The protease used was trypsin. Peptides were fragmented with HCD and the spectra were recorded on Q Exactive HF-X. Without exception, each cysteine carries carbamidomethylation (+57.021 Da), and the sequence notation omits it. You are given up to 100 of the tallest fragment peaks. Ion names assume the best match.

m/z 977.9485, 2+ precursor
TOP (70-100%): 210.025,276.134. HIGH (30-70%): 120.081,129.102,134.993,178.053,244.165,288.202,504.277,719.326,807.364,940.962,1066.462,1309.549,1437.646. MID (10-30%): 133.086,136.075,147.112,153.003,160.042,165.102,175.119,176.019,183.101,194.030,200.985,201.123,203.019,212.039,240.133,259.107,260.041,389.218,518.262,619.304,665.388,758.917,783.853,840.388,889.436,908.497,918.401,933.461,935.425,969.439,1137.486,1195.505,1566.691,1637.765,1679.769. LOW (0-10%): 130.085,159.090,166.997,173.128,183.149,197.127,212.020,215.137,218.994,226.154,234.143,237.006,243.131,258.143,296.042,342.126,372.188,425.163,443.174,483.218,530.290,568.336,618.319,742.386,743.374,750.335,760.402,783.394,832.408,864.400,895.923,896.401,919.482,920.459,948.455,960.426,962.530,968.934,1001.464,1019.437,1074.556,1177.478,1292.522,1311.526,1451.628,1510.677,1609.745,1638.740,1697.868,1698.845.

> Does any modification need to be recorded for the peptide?
No modifications to list.

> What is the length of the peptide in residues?
Length: 16 residues.

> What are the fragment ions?
175.119 [y1 +R], 288.202 [y2 +L], 504.277 [y4 +SE], 619.304 [y5 +D], 807.364 [y7 +GM], 935.425 [y8 +Q], 1066.462 [y9 +M], 1195.505 [y10 +E], 1309.549 [y11 +N], 1437.646 [y12 +K], 719.326 [y12²⁺], 1566.691 [y13 +E], 783.853 [y13²⁺], 1679.769 [y14 +L], 840.388 [y14²⁺], 276.134 [b2 +FQ], 389.218 [b3 +L], 518.262 [b4 +E], 760.402 [b6 +KN], 889.436 [b7 +E], 1451.628 [b12], 918.401 [y8-NH3], 1292.522 [y11-NH3], 259.107 [b2-NH3], 372.188 [b3-NH3], 742.386 [b6-H2O], 743.374 [b6-NH3], 969.439 [parent-NH3²⁺], 240.133 [internal EK-H2O], 258.143 [internal EK], 120.081 [imm(F)]

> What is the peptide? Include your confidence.
FQLEKNEMQGMDSELR
Reliability: 0.99

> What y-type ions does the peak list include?
y1, y2, y4, y5, y7, y8, y9, y10, y11, y12, y13 and y14.

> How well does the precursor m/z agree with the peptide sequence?
The theoretical value, m/z 977.9535, yields a relative error of -5.1 ppm.